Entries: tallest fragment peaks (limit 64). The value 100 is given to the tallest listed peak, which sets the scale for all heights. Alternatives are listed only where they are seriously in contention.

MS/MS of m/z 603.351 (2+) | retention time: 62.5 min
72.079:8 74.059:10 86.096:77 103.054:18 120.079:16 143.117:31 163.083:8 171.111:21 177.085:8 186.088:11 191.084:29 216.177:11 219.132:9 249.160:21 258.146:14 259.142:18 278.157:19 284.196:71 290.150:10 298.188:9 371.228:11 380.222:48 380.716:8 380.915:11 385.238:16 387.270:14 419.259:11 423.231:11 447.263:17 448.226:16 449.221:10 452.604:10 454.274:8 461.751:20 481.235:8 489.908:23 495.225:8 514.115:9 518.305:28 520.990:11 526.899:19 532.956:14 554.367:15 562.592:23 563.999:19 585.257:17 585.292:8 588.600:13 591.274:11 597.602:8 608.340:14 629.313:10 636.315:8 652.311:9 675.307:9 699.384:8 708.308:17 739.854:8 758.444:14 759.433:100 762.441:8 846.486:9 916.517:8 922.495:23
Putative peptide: GIIYPSISSIR
Chance of being right: 0.75
Runners-up: none
Fragment matches:
| m/z | ion |
|---|---|
| 759.433 | y7 |
| 86.096 | imm(L/I) |
| 284.196 | b3 |
| 380.222 | y7^2 |
| 143.117 | a2 |
| 518.305 | y9^2 |
| 922.495 | y8 |
| 171.111 | b2 |
| 461.751 | y8^2 |
| 447.263 | b4 |

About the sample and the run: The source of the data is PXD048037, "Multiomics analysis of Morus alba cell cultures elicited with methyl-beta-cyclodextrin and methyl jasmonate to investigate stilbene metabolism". The sample originates from Morus alba. Conditions of this sample: material: suspension culture cells; extract: total protein, phenol extraction, tryptic digest; time: 72 h. The digestion used trypsin. Peptides were fragmented with CID and the spectra were recorded on 6550 iFunnel Q-TOF LC/MS.